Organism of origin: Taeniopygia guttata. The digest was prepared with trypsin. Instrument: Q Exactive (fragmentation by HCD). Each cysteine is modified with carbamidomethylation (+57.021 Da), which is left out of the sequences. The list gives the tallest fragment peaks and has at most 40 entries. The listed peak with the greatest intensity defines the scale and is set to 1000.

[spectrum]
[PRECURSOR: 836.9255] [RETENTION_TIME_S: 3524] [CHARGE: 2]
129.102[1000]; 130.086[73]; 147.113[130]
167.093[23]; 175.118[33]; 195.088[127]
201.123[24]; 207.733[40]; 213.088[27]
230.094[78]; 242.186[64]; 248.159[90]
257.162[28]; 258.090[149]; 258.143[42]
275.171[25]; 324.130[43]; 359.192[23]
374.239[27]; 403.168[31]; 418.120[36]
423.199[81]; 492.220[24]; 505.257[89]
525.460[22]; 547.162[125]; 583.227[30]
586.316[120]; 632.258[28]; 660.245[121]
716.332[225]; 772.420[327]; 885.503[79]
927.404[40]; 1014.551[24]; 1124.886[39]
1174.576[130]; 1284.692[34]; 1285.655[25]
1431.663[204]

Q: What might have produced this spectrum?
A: LKPCCELPAVEQTK (confidence 99%)

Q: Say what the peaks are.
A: 129.102 [y_1-H2O], 130.086 [y_1-NH3], 147.113 [y_1], 230.094 [int PC-CO], 242.186 [b_2], 248.159 [y_2], 258.090 [int PC], 359.192 [y_3-NH3], 403.168 [int CEL], 418.120 [int PCC], 505.257 [y_4], 547.162 [int PCCE], 586.316 [y_5-H2O], 660.245 [int PCCEL], 716.332 [y_12++], 772.420 [y_7], 885.503 [y_8], 1014.551 [y_9], 1174.576 [y_10], 1431.663 [y_12]

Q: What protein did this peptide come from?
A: Albumin (LOC751979, A0A674HGM4), residues 303 to 316.

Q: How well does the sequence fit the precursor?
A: Calculation gives m/z 836.9235, hence an error of +2.4 ppm.

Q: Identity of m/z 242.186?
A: m/z 242.186: b_2, the first 2 residues (LK), charge 1+.

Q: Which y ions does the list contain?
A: y1, y2, y4, y7, y8, y9, y10 and y12.